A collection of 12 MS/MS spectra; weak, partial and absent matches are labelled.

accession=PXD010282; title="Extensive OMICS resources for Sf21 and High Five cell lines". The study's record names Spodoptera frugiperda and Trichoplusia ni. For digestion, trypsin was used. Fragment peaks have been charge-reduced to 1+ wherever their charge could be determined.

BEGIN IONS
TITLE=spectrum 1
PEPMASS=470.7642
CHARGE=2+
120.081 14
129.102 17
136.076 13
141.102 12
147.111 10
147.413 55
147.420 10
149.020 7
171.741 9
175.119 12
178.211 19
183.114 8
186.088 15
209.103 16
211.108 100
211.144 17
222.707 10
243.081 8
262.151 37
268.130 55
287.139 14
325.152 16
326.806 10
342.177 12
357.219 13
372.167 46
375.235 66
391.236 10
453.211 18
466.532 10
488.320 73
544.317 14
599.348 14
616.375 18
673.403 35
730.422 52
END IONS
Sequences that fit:
1. IN[Ammonia-loss]GGQLLSR (prob. 0.75)
Annotated peaks: 175.119 y(1), 183.114 a(2), 186.088 internal-GQ, 211.108 b(2), 262.151 y(2), 268.130 b(3), 325.152 b(4), 375.235 y(3), 453.211 b(5), 488.320 y(4), 599.348 y(5)-NH3, 616.375 y(5), 673.403 y(6), 730.422 y(7)

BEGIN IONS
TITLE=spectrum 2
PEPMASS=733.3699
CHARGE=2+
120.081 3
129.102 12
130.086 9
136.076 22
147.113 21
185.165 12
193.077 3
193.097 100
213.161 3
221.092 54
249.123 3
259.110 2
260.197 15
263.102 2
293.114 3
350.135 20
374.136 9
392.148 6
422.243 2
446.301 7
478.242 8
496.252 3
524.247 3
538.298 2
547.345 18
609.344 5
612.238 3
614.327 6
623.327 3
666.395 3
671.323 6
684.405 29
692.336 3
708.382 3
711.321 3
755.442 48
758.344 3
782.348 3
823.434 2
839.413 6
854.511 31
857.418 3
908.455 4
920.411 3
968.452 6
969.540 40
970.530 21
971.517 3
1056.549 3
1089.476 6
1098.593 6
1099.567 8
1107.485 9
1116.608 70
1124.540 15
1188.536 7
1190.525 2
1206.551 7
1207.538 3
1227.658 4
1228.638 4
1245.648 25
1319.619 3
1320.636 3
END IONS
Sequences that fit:
1. GYEFDVAHTSVLK (prob. 0.99)
Monoisotopic mass: 1464.7249 Da
Precursor mass error: +0.2 ppm
Matched intensity: 83%
Protein match: Phosphoglycerate mutase (LOC113503204, A0A7E5WJC3)
Location: 50-62
Annotated peaks: 120.081 Imm-F, 129.102 y(1)-H2O, 130.086 y(1)-NH3, 136.076 Imm-Y, 147.113 y(1), 185.165 internal-VL-CO, 193.097 a(2), 213.161 internal-VL, 221.092 b(2), 260.197 y(2), 263.102 internal-FD, 293.114 internal-YE, 350.135 b(3), 374.136 internal-EFD-H2O, 392.148 internal-EFD, 446.301 y(4), 547.345 y(5), 612.238 b(5), 614.327 y(11)-H2O^2, 623.327 y(11)^2, 666.395 y(6)-H2O, 684.405 y(6), 755.442 y(7), 782.348 b(7), 854.511 y(8), 969.540 y(9), 1089.476 b(10)-H2O, 1098.593 y(10)-H2O, 1099.567 y(10)-NH3, 1107.485 b(10), 1116.608 y(10), 1188.536 b(11)-H2O, 1206.551 b(11), 1228.638 y(11)-NH3, 1245.648 y(11), 1319.619 b(12)

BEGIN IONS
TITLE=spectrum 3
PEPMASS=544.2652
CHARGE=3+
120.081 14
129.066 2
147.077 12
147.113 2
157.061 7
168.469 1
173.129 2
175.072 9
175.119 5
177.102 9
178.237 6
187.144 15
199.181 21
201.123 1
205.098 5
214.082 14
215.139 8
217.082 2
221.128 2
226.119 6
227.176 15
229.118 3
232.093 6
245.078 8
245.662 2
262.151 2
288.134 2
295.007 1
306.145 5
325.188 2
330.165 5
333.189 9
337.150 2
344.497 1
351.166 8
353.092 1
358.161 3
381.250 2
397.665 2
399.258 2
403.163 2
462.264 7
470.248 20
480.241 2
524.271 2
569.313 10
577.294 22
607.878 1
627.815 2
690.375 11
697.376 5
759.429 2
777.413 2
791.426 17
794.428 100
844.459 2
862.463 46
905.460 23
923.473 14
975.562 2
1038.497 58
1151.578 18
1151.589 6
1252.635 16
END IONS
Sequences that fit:
1. SSGFTLDEPQVHASR (prob. 0.99)
Monoisotopic mass: 1629.7747 Da
Precursor mass error: -0.6 ppm
Matched intensity: 68%
Annotated peaks: 120.081 Imm-F, 147.077 a(2), 157.061 b(2)-H2O, 175.072 b(2), 175.119 y(1), 177.102 internal-GF-CO, 187.144 internal-TL-CO, 201.123 internal-LD-CO, 205.098 internal-GF, 214.082 b(3)-H2O, 215.139 internal-TL, 217.082 internal-DE-CO, 226.119 internal-PQ, 229.118 internal-LD, 232.093 b(3), 245.078 internal-DE, 262.151 y(2), 288.134 internal-GFT-H2O, 306.145 internal-GFT, 325.188 internal-PQV, 330.165 internal-TLD, 333.189 y(3), 358.161 internal-LDE, 470.248 y(4), 569.313 y(5), 697.376 y(6), 794.428 y(7), 905.460 y(8)-H2O, 923.473 y(8), 1038.497 y(9), 1151.578 y(10), 1252.635 y(11)

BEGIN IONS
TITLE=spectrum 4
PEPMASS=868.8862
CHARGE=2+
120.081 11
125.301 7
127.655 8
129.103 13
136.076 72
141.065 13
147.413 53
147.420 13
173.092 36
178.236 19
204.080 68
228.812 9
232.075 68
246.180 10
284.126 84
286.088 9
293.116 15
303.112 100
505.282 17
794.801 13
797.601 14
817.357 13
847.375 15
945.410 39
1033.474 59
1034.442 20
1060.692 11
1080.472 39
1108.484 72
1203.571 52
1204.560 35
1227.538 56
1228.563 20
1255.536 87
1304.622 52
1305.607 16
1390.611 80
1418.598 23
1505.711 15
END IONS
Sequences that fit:
1. C[Carbamidomethyl]AAETGLYYSDC[Carbamidomethyl]VVK at M+1 (prob. 0.99)
Monoisotopic mass: 1734.7593 Da
Matched intensity: 38%
Annotated peaks: 129.103 y(1)-H2O, 136.076 Imm-Y, 204.080 a(2), 232.075 b(2), 246.180 y(2), 303.112 b(3), 505.282 y(4), 1033.474 y(8), 1203.571 y(10), 1304.622 y(11)

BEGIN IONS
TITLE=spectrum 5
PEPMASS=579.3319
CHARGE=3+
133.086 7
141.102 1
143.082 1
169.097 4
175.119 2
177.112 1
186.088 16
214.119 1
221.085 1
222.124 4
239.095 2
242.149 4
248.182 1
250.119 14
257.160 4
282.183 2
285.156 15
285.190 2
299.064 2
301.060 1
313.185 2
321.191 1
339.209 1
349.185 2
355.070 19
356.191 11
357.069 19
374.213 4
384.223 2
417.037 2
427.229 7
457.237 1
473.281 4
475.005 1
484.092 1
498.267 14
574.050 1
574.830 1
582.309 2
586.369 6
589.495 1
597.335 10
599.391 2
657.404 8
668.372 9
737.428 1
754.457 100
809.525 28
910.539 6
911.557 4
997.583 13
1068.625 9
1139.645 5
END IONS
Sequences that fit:
1. [Carbamyl]-AAVAAAVAASGVPALVQAR (prob. 0.90)
Monoisotopic mass: 1734.9741 Da
Precursor mass error: -0.1 ppm
Matched intensity: 67%
Annotated peaks: 141.102 internal-PA-CO, 143.082 internal-AA, 169.097 internal-PA, 175.119 y(1), 186.088 b(2), 214.119 internal-AAA, 242.149 internal-AVA, 257.160 a(3), 282.183 internal-PAL, 285.156 b(3), 313.185 internal-AVAA, 356.191 b(4), 374.213 y(3), 427.229 b(5), 473.281 y(4), 498.267 b(6), 586.369 y(5), 597.335 b(7), 657.404 y(6), 668.372 b(8), 737.428 y(7)-NH3, 754.457 y(7), 910.539 y(9), 997.583 y(10), 1068.625 y(11), 1139.645 y(12)

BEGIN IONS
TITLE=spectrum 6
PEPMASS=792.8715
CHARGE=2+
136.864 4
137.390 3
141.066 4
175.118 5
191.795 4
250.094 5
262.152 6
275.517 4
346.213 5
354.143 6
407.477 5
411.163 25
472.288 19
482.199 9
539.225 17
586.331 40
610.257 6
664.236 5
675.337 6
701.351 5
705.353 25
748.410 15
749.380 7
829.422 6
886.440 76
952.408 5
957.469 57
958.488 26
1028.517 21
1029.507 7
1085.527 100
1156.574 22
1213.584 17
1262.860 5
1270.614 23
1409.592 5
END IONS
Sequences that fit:
1. EGGAGGAGAAGGADNPISR (prob. 0.99)
Monoisotopic mass: 1583.7288 Da
Precursor mass error: -0.2 ppm
Matched intensity: 77%
Protein match: Double-stranded RNA-binding protein Staufen homolog 2 (LOC113496517, A0A7E5VTG6)
Location: 510-528
Annotated peaks: 175.118 y(1), 262.152 y(2), 354.143 b(5)-H2O, 411.163 b(6)-H2O, 472.288 y(4), 482.199 b(7)-H2O, 539.225 b(8)-H2O, 586.331 y(5), 610.257 b(9)-H2O, 701.351 y(6), 829.422 y(8), 886.440 y(9), 957.469 y(10), 1028.517 y(11), 1085.527 y(12), 1156.574 y(13), 1213.584 y(14), 1270.614 y(15)

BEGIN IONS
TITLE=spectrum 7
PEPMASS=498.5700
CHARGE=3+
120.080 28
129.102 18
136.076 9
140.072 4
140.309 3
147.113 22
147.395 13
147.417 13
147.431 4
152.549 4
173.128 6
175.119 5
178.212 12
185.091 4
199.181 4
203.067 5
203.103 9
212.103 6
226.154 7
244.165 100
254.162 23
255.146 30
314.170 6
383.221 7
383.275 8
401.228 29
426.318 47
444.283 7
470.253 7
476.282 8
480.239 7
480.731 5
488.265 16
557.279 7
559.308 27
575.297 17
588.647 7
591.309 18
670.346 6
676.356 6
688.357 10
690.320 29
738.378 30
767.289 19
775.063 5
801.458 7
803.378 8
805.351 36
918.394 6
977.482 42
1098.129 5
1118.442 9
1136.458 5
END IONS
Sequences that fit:
1. RPFSSDDEDSIPK at M+1 (prob. 0.99)
Monoisotopic mass: 1491.6842 Da
Matched intensity: 55%
Protein match: non-specific serine/threonine protein kinase (LOC113503141, A0A7E5WKW3)
Location: 295-307
Annotated peaks: 120.080 Imm-F, 129.102 y(1)-H2O, 147.113 y(1), 203.067 internal-SD, 226.154 y(2)-H2O, 244.165 y(2), 254.162 b(2), 383.221 b(3)-H2O, 401.228 b(3), 444.283 y(4), 470.253 b(4)-H2O, 488.265 b(4), 557.279 b(5)-H2O, 559.308 y(5), 575.297 b(5), 670.346 y(6)-H2O, 688.357 y(6), 690.320 b(6), 803.378 y(7), 805.351 b(7), 918.394 y(8), 1118.442 b(10)-H2O, 1136.458 b(10)

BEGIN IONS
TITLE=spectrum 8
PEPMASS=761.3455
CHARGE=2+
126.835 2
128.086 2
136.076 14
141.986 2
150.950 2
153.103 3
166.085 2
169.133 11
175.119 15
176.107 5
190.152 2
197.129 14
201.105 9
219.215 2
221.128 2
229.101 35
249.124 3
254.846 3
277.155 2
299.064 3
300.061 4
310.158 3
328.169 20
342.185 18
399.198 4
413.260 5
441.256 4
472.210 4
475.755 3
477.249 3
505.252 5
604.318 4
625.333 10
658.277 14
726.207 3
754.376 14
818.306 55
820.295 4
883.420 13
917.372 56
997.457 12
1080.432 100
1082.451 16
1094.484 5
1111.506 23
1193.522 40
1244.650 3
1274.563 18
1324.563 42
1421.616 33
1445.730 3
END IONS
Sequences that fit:
1. VPMIYVC[Carbamidomethyl]GEC[Carbamidomethyl]HR at M+1 (prob. 0.99)
Monoisotopic mass: 1519.6734 Da
Matched intensity: 74%
Annotated peaks: 136.076 Imm-Y, 169.133 a(2), 175.119 y(1), 197.129 b(2), 201.105 internal-PM-CO, 229.101 internal-PM, 277.155 internal-IY, 310.158 b(3)-H2O, 328.169 b(3), 342.185 internal-PMI, 413.260 a(4), 441.256 b(4), 472.210 y(3), 505.252 internal-PMIY, 604.318 b(5), 658.277 y(5), 818.306 y(6), 917.372 y(7), 1080.432 y(8), 1193.522 y(9), 1324.563 y(10), 1421.616 y(11)

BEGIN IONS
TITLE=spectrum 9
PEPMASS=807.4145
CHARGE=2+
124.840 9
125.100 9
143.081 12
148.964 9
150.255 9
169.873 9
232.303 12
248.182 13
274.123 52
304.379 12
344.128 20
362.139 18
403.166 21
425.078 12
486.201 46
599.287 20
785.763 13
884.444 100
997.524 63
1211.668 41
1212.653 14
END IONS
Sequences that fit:
1. [Carbamyl]-VMETLLTQIEEHK (prob. 0.40)
Annotated peaks: 143.081 b(1), 274.123 b(2), 344.128 internal-MET-H2O, 362.139 internal-MET, 403.166 b(3), 486.201 b(4)-H2O, 599.287 b(5)-H2O, 884.444 y(7), 997.524 y(8), 1211.668 y(10)

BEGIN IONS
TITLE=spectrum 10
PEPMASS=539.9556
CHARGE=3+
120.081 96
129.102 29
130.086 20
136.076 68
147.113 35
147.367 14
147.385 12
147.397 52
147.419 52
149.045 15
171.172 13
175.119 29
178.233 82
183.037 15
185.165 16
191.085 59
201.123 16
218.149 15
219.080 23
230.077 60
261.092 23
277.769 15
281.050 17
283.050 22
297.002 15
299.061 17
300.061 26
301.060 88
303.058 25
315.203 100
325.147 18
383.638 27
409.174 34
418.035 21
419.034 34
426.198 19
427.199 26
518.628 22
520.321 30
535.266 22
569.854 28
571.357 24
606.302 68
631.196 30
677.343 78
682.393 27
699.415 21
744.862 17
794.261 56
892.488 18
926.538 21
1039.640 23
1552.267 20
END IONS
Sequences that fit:
1. M[Oxidation]AMEVLNLQQKPAK at M+1 (prob. 0.90)
2. MAM[Oxidation]EVLNLQQKPAK at M+1 (prob. 0.05)
The peaks do not settle the modification site.
Monoisotopic mass: 1615.8426 Da
Matched intensity: 27%
Protein match: Glycylpeptide N-tetradecanoyltransferase (LOC118279516, A0A2H1WVX7)
Location: 67-80
Annotated peaks for the leading candidate: 129.102 y(1)-H2O, 130.086 y(1)-NH3, 147.113 y(1), 191.085 a(2), 201.123 y(2)-NH3, 218.149 y(2), 219.080 b(2), 315.203 y(3), 520.321 y(9)^2, 569.854 y(10)^2, 571.357 y(5), 682.393 y(6)-NH3, 699.415 y(6), 926.538 y(8), 1039.640 y(9)

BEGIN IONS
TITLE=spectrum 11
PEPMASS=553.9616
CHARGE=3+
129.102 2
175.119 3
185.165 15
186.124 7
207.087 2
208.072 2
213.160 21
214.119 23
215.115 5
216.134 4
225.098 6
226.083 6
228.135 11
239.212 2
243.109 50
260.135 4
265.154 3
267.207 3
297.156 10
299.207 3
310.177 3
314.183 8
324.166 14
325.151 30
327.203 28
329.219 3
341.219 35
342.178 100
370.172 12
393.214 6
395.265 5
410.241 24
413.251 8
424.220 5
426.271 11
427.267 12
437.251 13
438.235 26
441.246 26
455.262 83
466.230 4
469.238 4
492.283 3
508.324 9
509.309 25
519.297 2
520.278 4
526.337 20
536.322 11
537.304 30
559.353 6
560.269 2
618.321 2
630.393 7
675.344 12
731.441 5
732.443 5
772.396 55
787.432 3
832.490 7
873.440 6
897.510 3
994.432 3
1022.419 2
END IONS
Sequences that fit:
1. SKIPFN[Deamidated]VTPGSEQVR (prob. 0.85)
Monoisotopic mass: 1658.8628 Da
Precursor mass error: +0.1 ppm
Matched intensity: 11%
Protein match: Aconitate hydratase, mitochondrial (LOC113494725, A0A7E5VL02)
Location: 416-430
Annotated peaks: 175.119 y(1), 216.134 b(2), 329.219 b(3), 426.271 b(4), 618.321 y(5), 675.344 y(6), 772.396 y(7), 787.432 b(7), 873.440 y(8)

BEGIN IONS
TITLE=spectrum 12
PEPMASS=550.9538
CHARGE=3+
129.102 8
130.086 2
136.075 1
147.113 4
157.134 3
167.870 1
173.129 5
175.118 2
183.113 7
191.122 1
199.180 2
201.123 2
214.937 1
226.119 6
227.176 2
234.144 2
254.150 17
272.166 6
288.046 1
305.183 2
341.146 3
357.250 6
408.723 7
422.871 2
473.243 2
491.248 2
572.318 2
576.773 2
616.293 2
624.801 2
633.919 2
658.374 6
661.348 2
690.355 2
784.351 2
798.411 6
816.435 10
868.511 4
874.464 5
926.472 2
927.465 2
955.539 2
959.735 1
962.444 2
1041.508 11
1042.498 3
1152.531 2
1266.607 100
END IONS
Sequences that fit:
1. LSAIPQN[Deamidated]QHAVADSAK (prob. 0.90)
Monoisotopic mass: 1649.8373 Da
Precursor mass error: +1.4 ppm
Matched intensity: 70%
Protein match: Talin-1 isoform X1 (LOC113499982, A0A7E5W6Y1)
Location: 1960-1975
Annotated peaks: 129.102 y(1)-H2O, 130.086 y(1)-NH3, 147.113 y(1), 173.129 a(2), 183.113 b(2)-H2O, 201.123 b(2), 226.119 internal-PQ, 254.150 b(3)-H2O, 305.183 y(3), 341.146 internal-PQN[Deamidated], 473.243 y(5)-H2O, 491.248 y(5), 576.773 y(11)-NH3^2, 624.801 y(12)-H2O^2, 661.348 y(7), 690.355 y(13)^2, 798.411 y(8), 926.472 y(9), 1041.508 y(10), 1152.531 y(11)-NH3, 1266.607 y(12)